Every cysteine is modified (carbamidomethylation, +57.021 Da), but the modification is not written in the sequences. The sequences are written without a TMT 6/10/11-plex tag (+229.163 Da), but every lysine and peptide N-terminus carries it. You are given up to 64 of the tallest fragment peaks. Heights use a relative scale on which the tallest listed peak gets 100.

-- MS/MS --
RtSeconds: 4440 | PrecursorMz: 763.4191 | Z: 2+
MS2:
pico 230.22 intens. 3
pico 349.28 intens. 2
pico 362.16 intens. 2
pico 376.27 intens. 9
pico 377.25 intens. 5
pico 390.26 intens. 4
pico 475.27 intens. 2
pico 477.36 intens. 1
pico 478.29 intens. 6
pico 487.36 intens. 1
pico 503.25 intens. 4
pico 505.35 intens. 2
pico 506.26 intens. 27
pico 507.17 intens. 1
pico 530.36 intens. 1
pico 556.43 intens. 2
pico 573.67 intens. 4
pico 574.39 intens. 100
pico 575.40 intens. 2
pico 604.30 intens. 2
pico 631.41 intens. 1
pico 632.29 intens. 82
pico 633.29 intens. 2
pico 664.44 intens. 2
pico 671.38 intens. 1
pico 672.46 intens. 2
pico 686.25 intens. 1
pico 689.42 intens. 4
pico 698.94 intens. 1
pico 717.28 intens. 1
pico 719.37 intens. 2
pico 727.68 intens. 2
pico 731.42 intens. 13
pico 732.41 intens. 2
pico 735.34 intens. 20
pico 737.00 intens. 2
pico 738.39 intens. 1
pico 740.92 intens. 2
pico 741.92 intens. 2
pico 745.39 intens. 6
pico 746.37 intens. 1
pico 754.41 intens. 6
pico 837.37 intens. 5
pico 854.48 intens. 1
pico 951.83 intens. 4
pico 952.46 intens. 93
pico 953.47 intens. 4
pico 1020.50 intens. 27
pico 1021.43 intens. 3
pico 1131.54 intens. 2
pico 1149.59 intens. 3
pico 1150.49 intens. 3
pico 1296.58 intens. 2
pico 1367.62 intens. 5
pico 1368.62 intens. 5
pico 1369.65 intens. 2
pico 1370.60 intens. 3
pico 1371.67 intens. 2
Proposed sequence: FEPYAN[+0.9840]PTK
Assignment confidence: firm
Elemental formula: C66[13C]8H110N12[15N]2O20
Theoretical neutral mass: 1524.8230 Da
Precursor mass error: +0.4 ppm
Explained intensity: 60%
Cleavages seen: 6 of 8
From protein: Heterogeneous nuclear ribonucleoprotein M (HNRNPM, P52272)
Taxon: Homo sapiens
Measured neutral mass: 1524.824 Da
Residues the ladder does not order: P3-A5
Matched peaks:
376.27 → y1+
477.36 → y2+
574.39 → y3+
689.42 → y4+
1020.50 → y7+
1149.59 → y8+
377.25 → b1+
506.26 → b2+
837.37 → b5+
952.46 → b6+
556.43 → y3-H2O+
349.28 → a1+
478.29 → a2+
754.41 → prec-H2O++
507.17 → b2+ iso1
953.47 → b6+ iso1
1021.43 → y7+ iso1

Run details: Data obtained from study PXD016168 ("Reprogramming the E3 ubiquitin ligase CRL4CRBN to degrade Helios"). The sample was obtained from Homo sapiens. Sample conditions: run type: fraction series; strain: Jurkat; material: cells; health: T-cell acute lymphoblastic leukemia cell line; time: 4 hours; tmt channels: vehicle (DMSO) x3, ALV1 1 µM, ALV2 1 µM; fraction: 5. Peptides were generated by digestion with trypsin. The instrument in this experiment was Orbitrap Fusion Lumos; ions were fragmented by CID. Fragments were measured at unit resolution, so match them within 0.5 m/z.